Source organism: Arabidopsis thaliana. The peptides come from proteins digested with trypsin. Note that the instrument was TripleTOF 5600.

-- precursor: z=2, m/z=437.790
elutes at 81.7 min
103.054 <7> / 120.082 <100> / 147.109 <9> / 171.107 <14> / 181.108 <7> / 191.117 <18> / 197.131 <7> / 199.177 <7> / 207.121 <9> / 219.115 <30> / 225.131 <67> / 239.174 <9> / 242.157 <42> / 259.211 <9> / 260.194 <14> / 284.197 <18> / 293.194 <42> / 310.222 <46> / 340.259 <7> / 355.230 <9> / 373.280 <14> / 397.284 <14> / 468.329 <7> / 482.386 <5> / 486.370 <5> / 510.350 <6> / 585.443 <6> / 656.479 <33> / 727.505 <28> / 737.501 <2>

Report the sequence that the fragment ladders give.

The precursor at m/z 437.790, charge 2+, has a neutral mass of 873.565 Da.

y-ion series, C-terminus onward, starting at 19.018 (water plus a proton):
y2 260.194: +241.176 = a gap consistent with K + L/I
y3 373.280: +113.086 = L/I
y4 486.370: +113.090 = L/I
y5 585.443: +99.073 = V
y6 656.479: +71.036 = A
y7 727.505: +71.026 = A
From the end of the y ladder to the whole peptide (MH+): 147.07 = F

That gives FAAVLL<gap 241.176>; these steps do not settle the rest. L stands for leucine or isoleucine, which have the same mass.

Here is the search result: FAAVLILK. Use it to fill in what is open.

- LK: calculated 241.179, observed 241.176
Its calculated mass is 873.569 Da, and the precursor gives 873.565.

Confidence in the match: almost certain
Assignments: 120.08: imm F, 656.48: y6, 219.12: b2, 727.51: y7, 191.12: a2, 373.28: y3, 260.19: y2, 397.28: AVLI internal, 585.44: y5, 486.37: y4